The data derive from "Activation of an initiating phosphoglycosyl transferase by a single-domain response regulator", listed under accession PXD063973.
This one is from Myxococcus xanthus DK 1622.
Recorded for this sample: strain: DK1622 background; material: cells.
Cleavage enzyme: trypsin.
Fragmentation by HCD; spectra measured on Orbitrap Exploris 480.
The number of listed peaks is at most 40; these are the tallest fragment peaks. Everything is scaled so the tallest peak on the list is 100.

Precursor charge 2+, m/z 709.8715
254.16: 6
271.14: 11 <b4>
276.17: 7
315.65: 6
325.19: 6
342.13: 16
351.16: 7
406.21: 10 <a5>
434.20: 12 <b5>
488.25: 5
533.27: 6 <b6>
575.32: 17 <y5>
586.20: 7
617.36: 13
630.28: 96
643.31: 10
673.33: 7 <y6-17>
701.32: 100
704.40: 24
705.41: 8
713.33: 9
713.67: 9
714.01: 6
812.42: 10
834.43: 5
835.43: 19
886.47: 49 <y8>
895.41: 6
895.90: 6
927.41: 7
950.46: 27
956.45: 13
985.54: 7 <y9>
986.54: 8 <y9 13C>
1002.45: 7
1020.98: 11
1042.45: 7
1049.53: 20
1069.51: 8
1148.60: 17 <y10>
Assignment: AGAAYVPVDPAYPK
Certainty: high, 90%
Other possibilities: -
PTMs: none | Molecular formula: C67H99N15O19 | Precursor error: +3.0 ppm | Bond coverage: 4 of 13 | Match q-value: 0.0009 | Protein match: Non-ribosomal peptide synthetase/polyketide synthase (MXAN_3779, Q1D5W2)
Likely interfering peptide: RPSSSDAPEDEDEFKVVDMSGNTVVK [z=4] - y6 617.36, b6 630.28, b7 701.32, y7 704.40, y8 835.43, b9 927.41, y9 950.46, b10 1042.45, y10 1049.53